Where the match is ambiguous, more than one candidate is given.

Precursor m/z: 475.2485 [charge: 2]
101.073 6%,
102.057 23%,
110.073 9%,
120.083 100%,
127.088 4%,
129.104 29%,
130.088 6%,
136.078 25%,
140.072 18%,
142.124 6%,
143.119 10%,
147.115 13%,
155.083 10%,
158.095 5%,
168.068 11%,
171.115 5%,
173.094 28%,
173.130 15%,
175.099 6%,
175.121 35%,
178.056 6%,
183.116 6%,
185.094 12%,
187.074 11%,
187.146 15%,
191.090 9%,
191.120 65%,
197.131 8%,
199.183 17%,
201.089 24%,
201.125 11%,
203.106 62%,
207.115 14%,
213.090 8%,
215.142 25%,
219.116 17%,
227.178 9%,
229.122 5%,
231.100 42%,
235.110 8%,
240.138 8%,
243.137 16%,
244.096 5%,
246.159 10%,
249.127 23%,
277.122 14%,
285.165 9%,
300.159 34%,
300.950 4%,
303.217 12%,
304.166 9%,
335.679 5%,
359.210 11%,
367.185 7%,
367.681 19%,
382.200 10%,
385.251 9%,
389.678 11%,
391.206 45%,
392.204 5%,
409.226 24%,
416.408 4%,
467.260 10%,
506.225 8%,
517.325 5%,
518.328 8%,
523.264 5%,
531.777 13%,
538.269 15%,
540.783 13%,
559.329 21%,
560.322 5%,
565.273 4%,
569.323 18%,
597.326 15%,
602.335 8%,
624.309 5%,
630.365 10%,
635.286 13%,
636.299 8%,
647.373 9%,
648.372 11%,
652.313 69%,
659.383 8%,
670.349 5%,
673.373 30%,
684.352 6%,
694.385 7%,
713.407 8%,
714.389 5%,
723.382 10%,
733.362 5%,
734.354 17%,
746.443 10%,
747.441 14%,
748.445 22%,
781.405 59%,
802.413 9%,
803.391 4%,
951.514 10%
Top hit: FEAQVAER
How sure: 98%
Alternatives: none found
Calculated mass: 948.4665 Da
Share of listed intensity explained: 17%
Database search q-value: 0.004
Order not shown by the fragments: Q4-A6
Annotation:
m/z 175.121: y1
m/z 304.166: y2
m/z 602.335: y5
m/z 673.373: y6
m/z 802.413: y7
m/z 277.122: b2
m/z 158.095: y1-NH3
m/z 249.127: a2
m/z 101.073: immonium Q
m/z 102.057: immonium E
m/z 120.083: immonium F

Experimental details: Conditions of this sample: material: bacterial cells; medium: meat simulation medium; time: exponential growth phase. The enzyme used for digestion was trypsin. The fragmentation method was HCD, and the measurements were made on Q Exactive HF-X.